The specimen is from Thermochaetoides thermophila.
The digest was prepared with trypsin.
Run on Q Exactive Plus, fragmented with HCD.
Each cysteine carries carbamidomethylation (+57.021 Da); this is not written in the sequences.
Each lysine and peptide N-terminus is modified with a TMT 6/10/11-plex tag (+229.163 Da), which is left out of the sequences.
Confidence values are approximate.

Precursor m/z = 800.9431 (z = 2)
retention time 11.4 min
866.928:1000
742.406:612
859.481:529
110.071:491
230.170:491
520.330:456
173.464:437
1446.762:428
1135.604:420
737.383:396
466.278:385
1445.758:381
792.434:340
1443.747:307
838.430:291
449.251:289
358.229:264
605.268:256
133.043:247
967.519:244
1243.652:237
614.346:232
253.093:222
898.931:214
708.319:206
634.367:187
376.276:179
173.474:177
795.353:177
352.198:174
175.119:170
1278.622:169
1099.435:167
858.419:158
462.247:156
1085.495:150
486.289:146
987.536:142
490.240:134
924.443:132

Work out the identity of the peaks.
175.119 = y1 +R | 466.278 = y4 +PPP | 634.367 = y6 +PA | 859.481 = y8 +PQ | 987.536 = y9 +Q | 1243.652 = y11 +QQ | 358.229 = b1 +Q | 486.289 = b2 +Q | 614.346 = b3 +Q | 742.406 = b4 +Q | 967.519 = b6 +PQ | 1135.604 = b8 +PA | 352.198 = y3-17 | 449.251 = y4-17 | 792.434 = p-17^2+ | 230.170 = whole tag

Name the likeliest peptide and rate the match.
QQQQPQPAPPPR
Chance of being right: 99%

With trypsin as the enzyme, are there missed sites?
There are none.

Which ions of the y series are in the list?
y1, y4, y6, y8, y9 and y11.